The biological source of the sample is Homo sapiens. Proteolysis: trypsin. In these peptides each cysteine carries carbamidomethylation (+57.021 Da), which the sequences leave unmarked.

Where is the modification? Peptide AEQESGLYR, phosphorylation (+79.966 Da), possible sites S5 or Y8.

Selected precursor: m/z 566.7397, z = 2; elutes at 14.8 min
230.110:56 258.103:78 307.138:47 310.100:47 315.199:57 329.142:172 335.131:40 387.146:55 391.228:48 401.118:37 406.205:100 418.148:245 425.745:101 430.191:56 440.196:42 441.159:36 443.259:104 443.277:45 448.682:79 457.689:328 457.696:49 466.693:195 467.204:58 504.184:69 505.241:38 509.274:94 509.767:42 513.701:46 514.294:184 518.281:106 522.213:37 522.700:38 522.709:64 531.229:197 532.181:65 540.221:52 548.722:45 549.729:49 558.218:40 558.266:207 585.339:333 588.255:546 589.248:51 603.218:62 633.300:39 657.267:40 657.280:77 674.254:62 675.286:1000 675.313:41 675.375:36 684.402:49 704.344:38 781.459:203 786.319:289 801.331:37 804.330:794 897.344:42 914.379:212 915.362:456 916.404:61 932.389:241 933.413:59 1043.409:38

Y8 accounts for y2 at 418.148 and y4 at 588.255, which S5 cannot do. The modification is located at Y8, i.e. AEQESGLY[Phospho]R.

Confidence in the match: 99%
Labelled peaks: b3 = 329.142 | y2-17 = 401.118 | y2 = 418.148 | b4-17 = 441.159 | y7-18^2 = 457.689 | y7^2 = 466.693 | y8-18^2 = 522.213 | y8-17^2 = 522.709 | y3 = 531.229 | precursor-17^2 = 558.218 | y4 = 588.255 | y5-18 = 657.280 | y5 = 675.286 | y6-18 = 786.319 | y6 = 804.330 | y7-18 = 914.379 | y7-17 = 915.362 | y7 = 932.389 | y8-18 = 1043.409